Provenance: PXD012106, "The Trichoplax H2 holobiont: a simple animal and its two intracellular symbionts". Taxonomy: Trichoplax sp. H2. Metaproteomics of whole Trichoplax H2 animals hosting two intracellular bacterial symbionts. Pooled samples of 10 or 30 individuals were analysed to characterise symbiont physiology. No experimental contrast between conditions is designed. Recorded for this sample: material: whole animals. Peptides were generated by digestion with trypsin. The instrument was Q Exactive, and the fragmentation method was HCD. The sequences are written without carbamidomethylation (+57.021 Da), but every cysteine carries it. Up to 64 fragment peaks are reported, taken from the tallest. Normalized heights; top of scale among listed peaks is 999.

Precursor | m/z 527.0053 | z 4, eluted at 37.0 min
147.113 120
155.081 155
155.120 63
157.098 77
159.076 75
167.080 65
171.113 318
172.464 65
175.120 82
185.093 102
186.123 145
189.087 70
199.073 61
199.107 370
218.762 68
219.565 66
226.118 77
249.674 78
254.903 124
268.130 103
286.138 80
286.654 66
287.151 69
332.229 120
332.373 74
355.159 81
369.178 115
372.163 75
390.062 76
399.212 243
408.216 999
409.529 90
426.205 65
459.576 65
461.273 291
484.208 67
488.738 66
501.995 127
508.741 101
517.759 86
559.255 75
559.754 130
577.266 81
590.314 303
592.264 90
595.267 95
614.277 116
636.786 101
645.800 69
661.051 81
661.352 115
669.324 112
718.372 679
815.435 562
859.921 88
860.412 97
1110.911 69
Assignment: TPSTTGSEGGKDATPGAEEGKK
Chance of being right: 99%
Elemental formula: C85H141N25O37; Calculated monoisotopic mass: 2103.9920 Da; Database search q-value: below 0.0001; Neutral mass: 2103.992 Da
Peak identities:
147.113 y1
155.081 PG internal
157.098 PS-CO internal
159.076 TG internal
167.080 PS-H2O internal
171.113 a2
185.093 PS internal
186.123 GK internal
189.087 ST internal
199.107 b2
226.118 PGA internal
268.130 b3-H2O
286.138 b3
286.654 y5-H2O 2+
287.151 y5-NH3 2+
332.229 y3
355.159 PGAE internal
369.178 b4-H2O
399.212 y8-H2O 2+
408.216 y8 2+
461.273 y4
559.754 b12 2+
590.314 y5
595.267 b13 2+
614.277 b7-H2O
636.786 b14-H2O 2+
645.800 b14 2+
661.352 y6
718.372 y7
815.435 y8
859.921 y18 2+